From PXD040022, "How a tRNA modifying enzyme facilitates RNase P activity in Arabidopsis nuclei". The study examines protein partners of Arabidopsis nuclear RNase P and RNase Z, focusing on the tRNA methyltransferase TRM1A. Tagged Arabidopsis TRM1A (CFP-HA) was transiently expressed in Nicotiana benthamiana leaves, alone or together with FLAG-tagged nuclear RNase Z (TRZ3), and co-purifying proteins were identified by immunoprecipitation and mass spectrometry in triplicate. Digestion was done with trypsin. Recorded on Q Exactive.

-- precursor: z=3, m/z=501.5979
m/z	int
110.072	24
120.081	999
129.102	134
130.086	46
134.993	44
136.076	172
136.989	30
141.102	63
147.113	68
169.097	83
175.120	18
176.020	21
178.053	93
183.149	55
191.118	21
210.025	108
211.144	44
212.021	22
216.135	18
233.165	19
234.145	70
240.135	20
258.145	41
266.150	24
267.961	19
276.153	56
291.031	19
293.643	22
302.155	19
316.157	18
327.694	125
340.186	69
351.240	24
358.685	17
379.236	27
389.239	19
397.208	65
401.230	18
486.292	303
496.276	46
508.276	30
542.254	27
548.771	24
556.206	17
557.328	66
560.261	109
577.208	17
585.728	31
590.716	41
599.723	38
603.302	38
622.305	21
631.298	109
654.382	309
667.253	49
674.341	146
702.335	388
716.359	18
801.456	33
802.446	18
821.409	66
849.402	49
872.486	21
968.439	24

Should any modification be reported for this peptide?
Negative.

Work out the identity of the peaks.
147.113 = y1 +K, 276.153 = y2 +E, 389.239 = y3 +I, 486.292 = y4 +P, 557.328 = y5 +A, 654.382 = y6 +P, 327.694 = y6(2+), 801.456 = y7 +F, 401.230 = y7(2+), 872.486 = y8 +A, 560.261 = b5, 631.298 = b6 +A, 702.335 = b7 +A, 849.402 = b8 +F, 129.102 = y1-18, 130.086 = y1-17, 258.145 = y2-18, 542.254 = b5-18, 548.771 = b11-18(2+), 603.302 = a6, 674.341 = a7, 821.409 = a8, 141.102 = internal-PA-28, 169.097 = internal-PA, 183.149 = internal-PI-28, 211.144 = internal-PI, 266.150 = internal-PAP, 340.186 = internal-PIE, 379.236 = internal-PAPI, 508.276 = internal-PAPIE, 120.081 = immonium F

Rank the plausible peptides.
1) CRVNSAAFPAPIEK (99%)

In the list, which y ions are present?
y1, y2, y3, y4, y5, y6, y7 and y8.

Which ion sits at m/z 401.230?
m/z 401.230 represents y7(2+), namely the last 7 residues (FPAPIEK), charge 2+.

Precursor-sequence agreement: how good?
The theoretical m/z is 501.5977, which gives an error of +0.5 ppm.